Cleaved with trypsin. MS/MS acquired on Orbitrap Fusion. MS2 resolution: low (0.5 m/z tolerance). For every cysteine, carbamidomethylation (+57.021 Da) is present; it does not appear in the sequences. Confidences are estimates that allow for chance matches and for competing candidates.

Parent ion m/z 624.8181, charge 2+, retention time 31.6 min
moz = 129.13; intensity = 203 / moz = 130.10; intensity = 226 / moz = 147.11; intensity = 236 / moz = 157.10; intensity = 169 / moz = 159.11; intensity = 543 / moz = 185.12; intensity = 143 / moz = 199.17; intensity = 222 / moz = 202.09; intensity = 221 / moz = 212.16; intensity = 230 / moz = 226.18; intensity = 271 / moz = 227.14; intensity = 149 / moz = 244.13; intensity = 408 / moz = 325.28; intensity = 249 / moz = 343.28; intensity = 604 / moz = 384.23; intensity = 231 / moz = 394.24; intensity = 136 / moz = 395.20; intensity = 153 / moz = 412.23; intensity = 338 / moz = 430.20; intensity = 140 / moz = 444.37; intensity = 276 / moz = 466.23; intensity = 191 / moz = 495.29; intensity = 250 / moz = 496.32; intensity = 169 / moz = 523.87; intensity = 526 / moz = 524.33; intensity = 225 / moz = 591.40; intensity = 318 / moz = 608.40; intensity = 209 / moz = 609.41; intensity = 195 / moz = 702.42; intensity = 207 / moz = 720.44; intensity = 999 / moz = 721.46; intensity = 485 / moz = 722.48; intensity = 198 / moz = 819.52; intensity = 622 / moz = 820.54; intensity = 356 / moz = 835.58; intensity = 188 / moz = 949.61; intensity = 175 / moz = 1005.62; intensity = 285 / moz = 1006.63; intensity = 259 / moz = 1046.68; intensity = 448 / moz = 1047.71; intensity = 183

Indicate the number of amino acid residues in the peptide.
A total of 10 residues.

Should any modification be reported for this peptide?
None.

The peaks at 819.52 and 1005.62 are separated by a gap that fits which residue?
For a gap of 186.10, the match is tryptophan (W), with residue mass 186.08.

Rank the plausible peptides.
ENWVEFTPVK
Posterior probability: 99%

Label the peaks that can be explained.
y1-H2O 129.13
y1-NH3 130.10
y1 147.11
imm(W) 159.11
b2-H2O 226.18
b2 244.13
y3-H2O 325.28
y3 343.28
b3-H2O 412.23
b3 430.20
y4 444.37
y5 591.40
y6-H2O 702.42
y6 720.44
y6 isotope 721.46
y7 819.52
y7 isotope 820.54
y8 1005.62

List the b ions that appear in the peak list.
b2 and b3.